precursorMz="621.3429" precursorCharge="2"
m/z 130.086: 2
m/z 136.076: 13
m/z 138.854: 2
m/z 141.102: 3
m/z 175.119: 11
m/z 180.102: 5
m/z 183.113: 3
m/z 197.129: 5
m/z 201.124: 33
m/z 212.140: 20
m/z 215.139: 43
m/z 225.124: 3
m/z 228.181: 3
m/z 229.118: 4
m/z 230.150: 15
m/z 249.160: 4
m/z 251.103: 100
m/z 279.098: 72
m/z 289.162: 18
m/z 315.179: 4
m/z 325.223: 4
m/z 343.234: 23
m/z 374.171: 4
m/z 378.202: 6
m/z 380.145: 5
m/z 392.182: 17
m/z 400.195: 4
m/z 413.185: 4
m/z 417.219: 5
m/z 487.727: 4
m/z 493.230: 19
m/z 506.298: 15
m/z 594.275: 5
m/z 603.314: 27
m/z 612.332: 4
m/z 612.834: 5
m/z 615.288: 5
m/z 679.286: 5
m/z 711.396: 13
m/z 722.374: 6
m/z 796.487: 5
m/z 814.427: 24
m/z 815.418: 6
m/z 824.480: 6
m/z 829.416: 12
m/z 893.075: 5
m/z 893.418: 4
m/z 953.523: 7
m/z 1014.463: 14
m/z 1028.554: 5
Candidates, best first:
  [+57.0215]-RTIPWLENR - moderate
Measured neutral mass: 1240.671 Da
Peak assignments: y1 (175.119); y2 (289.162); y6 (814.427); y8 (1028.554); b2 (315.179); b5 (711.396); b6 (824.480); b7 (953.523); y3-H2O (400.195); a6 (796.487); precursor-H2O++ (612.332); precursor-NH3++ (612.834)

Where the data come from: Organism of origin: Mus musculus. Sample details: material: soleus muscle fiber sarcoplasm, laser-microdissected; extract: tryptic digest. Proteins were proteolysed with trypsin. MS/MS acquired on Q Exactive.